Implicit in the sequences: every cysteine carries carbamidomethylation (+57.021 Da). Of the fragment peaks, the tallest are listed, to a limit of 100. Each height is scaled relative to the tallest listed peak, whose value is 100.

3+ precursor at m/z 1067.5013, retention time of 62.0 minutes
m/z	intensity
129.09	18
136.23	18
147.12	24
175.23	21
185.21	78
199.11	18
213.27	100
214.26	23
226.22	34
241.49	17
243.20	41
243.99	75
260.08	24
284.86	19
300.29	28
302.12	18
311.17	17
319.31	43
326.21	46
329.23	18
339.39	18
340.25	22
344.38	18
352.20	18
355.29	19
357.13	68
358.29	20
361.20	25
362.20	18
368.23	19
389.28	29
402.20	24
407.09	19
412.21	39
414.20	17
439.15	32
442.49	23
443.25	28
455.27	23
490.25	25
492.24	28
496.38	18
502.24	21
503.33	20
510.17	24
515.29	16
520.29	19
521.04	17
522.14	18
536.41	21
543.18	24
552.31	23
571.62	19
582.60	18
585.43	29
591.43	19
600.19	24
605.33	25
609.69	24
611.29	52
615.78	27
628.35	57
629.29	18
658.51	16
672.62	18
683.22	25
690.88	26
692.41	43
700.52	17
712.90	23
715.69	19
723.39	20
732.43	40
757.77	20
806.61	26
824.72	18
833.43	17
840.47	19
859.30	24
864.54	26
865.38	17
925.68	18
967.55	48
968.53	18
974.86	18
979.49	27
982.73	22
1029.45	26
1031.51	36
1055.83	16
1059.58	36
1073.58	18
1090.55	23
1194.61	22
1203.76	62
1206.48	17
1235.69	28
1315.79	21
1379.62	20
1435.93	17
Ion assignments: 136.23 imm Y, 175.23 y1, 185.21 a2, 213.27 b2, 319.31 y3, 326.21 b3, 455.27 b4, 692.41 y6, 732.43 b6, 806.61 y14 2+, 1029.45 y18 2+, 1031.51 y9, 1379.62 y12
Best hit: LVIENYPQGESEMVTMPNHPNKPEM(+15.99)GSR, probability 90%
Elemental formula: C135H214N38O46S3 | Intensity explained: 20% | Bonds covered: 11 of 27 | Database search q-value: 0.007 | Order not shown by the fragments: L1-V2, N5-Y6, P7-E10, S11-V14, T15-M16, P17-H19, P20-K22, P23-M25, G26-S27

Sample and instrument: The biological source of the sample is Salmonella phage SPN3US. Sample details: material: cells; medium: M9CA medium with glucose. Enzymatic digestion was performed using trypsin. Mass spectrometer used: Orbitrap Fusion Lumos. Low-resolution MS/MS; allow 0.5 m/z on fragment masses.